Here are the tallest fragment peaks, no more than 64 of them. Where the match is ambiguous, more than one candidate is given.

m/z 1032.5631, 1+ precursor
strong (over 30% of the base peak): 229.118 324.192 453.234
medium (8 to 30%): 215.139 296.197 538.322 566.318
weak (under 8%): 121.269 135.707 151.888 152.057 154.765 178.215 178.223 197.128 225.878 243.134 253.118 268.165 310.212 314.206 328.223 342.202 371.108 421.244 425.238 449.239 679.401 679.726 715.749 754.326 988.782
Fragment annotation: 253.118 [y2 +AY], 324.192 [b3 +[Gln->pyro-Glu]-QIV], 453.234 [b4 +E], 566.318 [b5 +I], 679.401 [b6 +L], 449.239 [y4-18], 197.128 [a2], 296.197 [a3], 425.238 [a4], 538.322 [a5], 215.139 [internal LT], 229.118 [internal VE], 243.134 [internal EI], 310.212 [internal ILT-18], 328.223 [internal ILT], 342.202 [internal IVE]
Hits:
1) [Gln->pyro-Glu]-QIVEILTAY (near certain, 99%)
Mods: cyclisation to pyroglutamate on the N-terminus; Theoretical neutral mass: 1031.5539 Da; Share of listed intensity explained: 88%; Cleavages seen: 5 of 8

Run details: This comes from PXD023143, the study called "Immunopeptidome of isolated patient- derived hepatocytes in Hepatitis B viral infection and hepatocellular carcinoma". Sample origin: Homo sapiens. Experimental condition: extract: HLA-I bound peptides (immunoprecipitation). The spectra come from peptides that were not subjected to protease digestion. Fragmentation: HCD; instrument: Orbitrap Fusion Lumos.